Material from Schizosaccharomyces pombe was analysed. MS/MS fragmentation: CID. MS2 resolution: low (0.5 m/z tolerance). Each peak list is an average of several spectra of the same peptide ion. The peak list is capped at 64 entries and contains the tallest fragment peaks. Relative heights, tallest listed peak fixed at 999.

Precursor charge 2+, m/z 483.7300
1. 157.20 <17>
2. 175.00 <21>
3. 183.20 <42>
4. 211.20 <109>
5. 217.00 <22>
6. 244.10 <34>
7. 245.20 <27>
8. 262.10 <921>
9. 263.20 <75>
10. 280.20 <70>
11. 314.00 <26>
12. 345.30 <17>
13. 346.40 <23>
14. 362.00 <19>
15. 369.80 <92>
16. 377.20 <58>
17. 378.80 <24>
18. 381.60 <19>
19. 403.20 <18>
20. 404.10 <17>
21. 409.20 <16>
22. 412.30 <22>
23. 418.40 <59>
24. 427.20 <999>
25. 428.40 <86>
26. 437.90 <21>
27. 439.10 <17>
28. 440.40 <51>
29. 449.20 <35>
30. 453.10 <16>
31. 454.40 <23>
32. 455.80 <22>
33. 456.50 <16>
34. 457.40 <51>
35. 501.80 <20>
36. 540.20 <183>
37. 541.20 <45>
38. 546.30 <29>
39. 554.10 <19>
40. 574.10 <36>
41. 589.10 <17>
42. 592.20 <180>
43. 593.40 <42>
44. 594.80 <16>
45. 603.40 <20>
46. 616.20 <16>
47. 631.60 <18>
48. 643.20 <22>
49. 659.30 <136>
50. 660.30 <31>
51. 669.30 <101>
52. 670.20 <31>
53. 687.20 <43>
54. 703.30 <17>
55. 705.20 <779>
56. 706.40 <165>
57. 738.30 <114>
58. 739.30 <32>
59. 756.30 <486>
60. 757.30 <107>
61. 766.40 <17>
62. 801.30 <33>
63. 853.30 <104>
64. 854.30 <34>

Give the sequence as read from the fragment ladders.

The neutral mass of the precursor (m/z 483.7300, 2+) is 965.445 Da.

With water plus a proton (19.018) as the starting point, the y ladder from the C-terminus reads:
y1 175.00: +155.98 = R
y2 262.10: +87.10 = S
y3 377.20: +115.10 = D
y4 540.20: +163.00 = Y
y5 669.30: +129.10 = E
y6 756.30: +87.00 = S
y7 853.30: +97.00 = P
Whole peptide (MH+) minus the last y ion: 113.15 = L/I

b ions: N-terminus first, starting mass one proton (1.007):
b2 211.20: +210.19 = possibly L/I + P (order not shown)
b4 427.20: +216.00 = possibly C + L/I, or D + T, or E + S (order not shown)
b6 705.20: +278.00 = possibly D + Y, or F + M, or M + M(+15.99) (order not shown)
From the last b ion to the whole peptide (MH+, less water): 243.24 = possibly D + K/Q, or E + N, or G + W, or R + S (order not shown)

The peptide comes out as LPSEYDSR, calculated mass 965.445 Da. These steps cannot tell L from I.

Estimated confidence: 99%
Marked peaks:
175.00  y(1)
183.20  a(2)
211.20  b(2)
244.10  y(2)-H2O
262.10  y(2)
280.20  b(3)-H2O
369.80  y(6)-H2O++
377.20  y(3)
378.80  y(6)++
427.20  b(4)
428.40  b(4) 13C
540.20  y(4)
541.20  y(4) 13C
669.30  y(5)
670.20  y(5) 13C
687.20  b(6)-H2O
705.20  b(6)
738.30  y(6)-H2O
756.30  y(6)
757.30  y(6) 13C
853.30  y(7)
854.30  y(7) 13C